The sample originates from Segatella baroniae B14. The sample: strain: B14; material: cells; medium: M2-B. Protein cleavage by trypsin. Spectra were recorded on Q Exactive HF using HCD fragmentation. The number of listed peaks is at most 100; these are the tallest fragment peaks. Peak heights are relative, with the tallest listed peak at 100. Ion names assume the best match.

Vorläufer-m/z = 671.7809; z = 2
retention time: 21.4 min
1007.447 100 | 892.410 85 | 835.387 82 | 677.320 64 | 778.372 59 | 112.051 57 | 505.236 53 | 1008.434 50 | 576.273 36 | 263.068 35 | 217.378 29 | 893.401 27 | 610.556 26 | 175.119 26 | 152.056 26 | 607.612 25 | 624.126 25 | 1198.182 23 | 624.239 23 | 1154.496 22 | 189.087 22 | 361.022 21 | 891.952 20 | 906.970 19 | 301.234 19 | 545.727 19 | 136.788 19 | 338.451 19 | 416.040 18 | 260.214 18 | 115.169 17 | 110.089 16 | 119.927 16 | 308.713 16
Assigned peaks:
175.119 → y1
189.087 → b2
263.068 → int(M(ox)D)
505.236 → y4
576.273 → y5
677.320 → y6
778.372 → y7
835.387 → y8
892.410 → y9
1007.447 → y10
Matches:
1. TSM(ox)DGGTTATNDR (99%)
Mods: oxidation on M3; Chemical formula: C49H83N17O25S; Theoretical neutral mass: 1341.5467 Da; Error: +0.4 ppm; Explained intensity: 50%; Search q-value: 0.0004; Precursor neutral mass: 1341.547 Da